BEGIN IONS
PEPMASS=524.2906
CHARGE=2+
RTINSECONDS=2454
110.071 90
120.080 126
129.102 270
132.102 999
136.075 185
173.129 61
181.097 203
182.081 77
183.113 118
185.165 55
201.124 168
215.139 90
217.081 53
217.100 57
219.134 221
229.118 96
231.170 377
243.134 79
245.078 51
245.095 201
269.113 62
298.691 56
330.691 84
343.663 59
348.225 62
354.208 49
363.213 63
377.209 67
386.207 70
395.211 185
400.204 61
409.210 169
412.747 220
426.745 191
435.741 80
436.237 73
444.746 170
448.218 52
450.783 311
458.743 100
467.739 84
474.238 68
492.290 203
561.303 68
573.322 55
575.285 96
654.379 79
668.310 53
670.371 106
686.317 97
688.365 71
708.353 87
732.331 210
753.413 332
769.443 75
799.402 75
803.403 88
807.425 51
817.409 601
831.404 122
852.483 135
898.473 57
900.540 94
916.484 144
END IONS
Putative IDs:
1. M(+15.99)PTKTIEVL [0.99]
Mods: oxidation on M1
Monoisotopic mass: 1046.5682 Da
Matched intensity: 46%
Backbone bonds with an ion: 7 of 8
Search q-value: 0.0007
Species: Homo sapiens
Residues the ladder does not order: T3-K4
Ion assignments: 132.102 [y1], 181.097 [b2-64], 217.100 [a2], 231.170 [y2], 245.095 [b2], 400.204 [b7-18^2+], 409.210 [b7^2+], 458.743 [b8^2+], 474.238 [b4], 492.290 [prec-64^2+], 575.285 [b5], 688.365 [b6], 753.413 [b7-64], 799.402 [b7-18], 817.409 [b7], 852.483 [b8-64], 898.473 [b8-18], 900.540 [y8], 916.484 [b8]

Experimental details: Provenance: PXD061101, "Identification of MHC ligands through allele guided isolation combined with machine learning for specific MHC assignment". Source organism: Homo sapiens. Experimental condition: strain: LP-1; material: cell line MHC class I immunopeptides; extract: 50% acetonitrile C18 elution. Enzyme field: none; sample not digested. Instrument: Q Exactive (fragmentation by HCD).